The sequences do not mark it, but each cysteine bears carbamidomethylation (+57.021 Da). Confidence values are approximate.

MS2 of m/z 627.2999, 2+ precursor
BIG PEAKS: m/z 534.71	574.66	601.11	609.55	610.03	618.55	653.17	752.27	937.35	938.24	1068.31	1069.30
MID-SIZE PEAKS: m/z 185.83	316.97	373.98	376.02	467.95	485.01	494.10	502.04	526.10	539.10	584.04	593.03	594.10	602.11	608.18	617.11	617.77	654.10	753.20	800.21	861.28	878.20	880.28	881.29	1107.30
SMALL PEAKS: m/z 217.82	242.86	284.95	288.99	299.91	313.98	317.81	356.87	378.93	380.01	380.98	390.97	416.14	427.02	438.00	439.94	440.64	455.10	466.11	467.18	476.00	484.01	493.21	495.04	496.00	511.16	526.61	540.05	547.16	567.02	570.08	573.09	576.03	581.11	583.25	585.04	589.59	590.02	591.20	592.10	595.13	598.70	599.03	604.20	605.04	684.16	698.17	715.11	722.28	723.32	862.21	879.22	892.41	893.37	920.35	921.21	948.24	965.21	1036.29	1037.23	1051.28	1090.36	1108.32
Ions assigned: 185.83 is b(2); 299.91 is b(3)-NH3; 316.97 is b(3); 356.87 is b(4)-NH3; 373.98 is b(4); 376.02 is y(4); 484.01 is b(5)-H2O; 485.01 is b(5)-NH3; 502.04 is b(5); 534.71 is y(10)++; 539.10 is y(5); 540.05 is y(5) isotope; 584.04 is b(6)-NH3; 585.04 is b(6)-NH3 isotope; 601.11 is b(6); 602.11 is b(6) isotope; 618.55 is precursor-H2O++; 653.17 is y(6); 654.10 is y(6) isotope; 698.17 is b(7)-NH3; 715.11 is b(7); 752.27 is y(7); 753.20 is y(7) isotope; 861.28 is b(8)-NH3; 878.20 is b(8); 879.22 is b(8) isotope; 880.28 is y(8); 881.29 is y(8) isotope; 937.35 is y(9); 938.24 is y(9) isotope; 948.24 is b(9)-NH3; 965.21 is b(9); 1036.29 is b(10); 1037.23 is b(10) isotope; 1051.28 is y(10)-NH3; 1068.31 is y(10); 1069.30 is y(10) isotope; 1090.36 is b(11)-NH3; 1107.30 is b(11); 1108.32 is b(11) isotope
Candidate sequences: {"GQMGQVNYSAAK": "99%"}
Monoisotopic mass: 1252.5870 Da
Mass error: -1.4 ppm
Backbone bonds with an ion: 10 of 11

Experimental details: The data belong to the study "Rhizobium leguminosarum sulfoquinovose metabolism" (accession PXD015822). This one is from Rhizobium cf. leguminosarum. Sample details: material: whole cell lysate; treatment: sulfoquinovose. Enzyme used for proteolysis: trypsin. The instrument was LTQ Orbitrap Elite, and the fragmentation method was CID. Fragment m/z values are accurate only to about 0.5.